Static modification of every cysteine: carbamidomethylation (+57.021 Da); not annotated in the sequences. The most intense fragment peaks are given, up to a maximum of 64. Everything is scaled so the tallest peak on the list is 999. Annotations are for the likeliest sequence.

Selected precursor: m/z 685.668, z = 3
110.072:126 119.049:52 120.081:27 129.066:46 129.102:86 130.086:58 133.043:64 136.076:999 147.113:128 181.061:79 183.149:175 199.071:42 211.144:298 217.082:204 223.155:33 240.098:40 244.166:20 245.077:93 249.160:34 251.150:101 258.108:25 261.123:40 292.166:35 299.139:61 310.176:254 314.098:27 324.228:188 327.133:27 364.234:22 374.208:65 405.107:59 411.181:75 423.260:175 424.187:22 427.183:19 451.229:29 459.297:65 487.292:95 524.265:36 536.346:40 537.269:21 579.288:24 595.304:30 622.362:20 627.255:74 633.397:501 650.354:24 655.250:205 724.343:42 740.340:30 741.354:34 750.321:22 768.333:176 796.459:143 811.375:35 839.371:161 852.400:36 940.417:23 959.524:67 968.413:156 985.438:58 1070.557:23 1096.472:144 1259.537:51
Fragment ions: 110.072 -> imm(H) | 129.102 -> y1-H2O+ | 130.086 -> y1-NH3+ | 133.043 -> imm(C(cam)) | 136.076 -> imm(Y) | 147.113 -> y1+ | 183.149 -> int. PI-CO | 211.144 -> int. PI | 217.082 -> a2+ | 223.155 -> int. LH-CO | 240.098 -> int. EQ-H2O | 245.077 -> b2+ | 251.150 -> int. LH | 258.108 -> int. EQ | 261.123 -> int. YP | 292.166 -> y2-H2O+ | 299.139 -> int. YY-CO | 310.176 -> y2+ | 324.228 -> int. PII | 327.133 -> int. YY | 364.234 -> int. LHL | 374.208 -> int. YPI | 405.107 -> b3+ | 411.181 -> b7-H2O++ | 423.260 -> y3+ | 424.187 -> int. YYP | 451.229 -> int. HLAE | 487.292 -> int. YPII | 524.265 -> int. CLHL | 536.346 -> y4+ | 537.269 -> int. YYPI | 627.255 -> a5+ | 633.397 -> y5+ | 655.250 -> b5+ | 740.340 -> a6+ | 750.321 -> b6-H2O+ | 768.333 -> b6+ | 796.459 -> y6+ | 811.375 -> a7+ | 839.371 -> b7+ | 940.417 -> a8+ | 959.524 -> y7+ | 968.413 -> b8+ | 1070.557 -> y8-NH3+ | 1096.472 -> b9+ | 1259.537 -> b10+
Assignment: DECLHLAEQYYPIIYK 0.99
Modified residues: only the fixed ones
Chemical formula: C95H139N21O28S
Calculated mass: 2053.9819 Da
Explained intensity: 89%
Precursor neutral mass: 2053.982 Da

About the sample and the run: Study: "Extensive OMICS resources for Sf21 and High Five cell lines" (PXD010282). Organisms in this study: Spodoptera frugiperda and Trichoplusia ni. Conditions of this sample: strain: Sf21; material: cells; extract: tryptic peptides, high pH reversed-phase prefractionated; method: MaxQuant Andromeda peak list, HCD FTMS. The protein sample was treated with trypsin for digestion. Note that fragments of known charge are reported as if singly charged.